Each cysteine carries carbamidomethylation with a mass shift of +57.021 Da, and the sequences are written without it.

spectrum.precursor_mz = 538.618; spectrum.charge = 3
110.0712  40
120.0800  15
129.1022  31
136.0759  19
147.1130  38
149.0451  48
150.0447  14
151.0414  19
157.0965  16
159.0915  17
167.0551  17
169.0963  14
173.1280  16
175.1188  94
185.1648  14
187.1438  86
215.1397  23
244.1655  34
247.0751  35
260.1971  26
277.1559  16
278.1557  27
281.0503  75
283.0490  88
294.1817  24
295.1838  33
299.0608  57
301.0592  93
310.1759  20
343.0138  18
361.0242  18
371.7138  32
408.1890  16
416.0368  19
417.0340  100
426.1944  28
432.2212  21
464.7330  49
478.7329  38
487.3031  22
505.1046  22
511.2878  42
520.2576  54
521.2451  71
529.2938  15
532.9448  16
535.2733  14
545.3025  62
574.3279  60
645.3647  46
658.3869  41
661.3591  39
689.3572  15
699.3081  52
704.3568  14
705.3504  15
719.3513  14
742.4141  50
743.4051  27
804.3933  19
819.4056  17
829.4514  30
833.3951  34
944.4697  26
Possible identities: {"KFREEEHLLQER": 0.90}
PTMs: none
Elemental formula: C70H112N22O22
Intensity explained: 16%
Backbone bonds with an ion: 5 of 11
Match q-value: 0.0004
Protein: Trichohyalin (TCHH, A0A3Q1LZM5)
Location: 781-792
Protein's organism: Bos taurus
Precursor neutral mass: 1612.832 Da
Assigned peaks: y1 (175.1188), y3 (432.2212), y4 (545.3025), y5 (658.3869), b6 (819.4056), b7(2+) (478.7329), b8(2+) (535.2733), precursor-17(3+) (532.9448), imm H (110.0712), imm F (120.0800)

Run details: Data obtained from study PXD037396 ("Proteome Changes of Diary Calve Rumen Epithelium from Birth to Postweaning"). Taxon: Bos taurus. The study follows how the rumen epithelium of dairy calves changes in protein make-up from birth to after weaning. Male Holstein calves were sampled at day 0, 30, 60 and 90 of age, five per age. Their rumen epithelium was profiled by label-free shotgun proteomics. The sample: strain: Holstein; material: rumen epithelium. Enzyme: trypsin. Acquired on Q Exactive HF with HCD.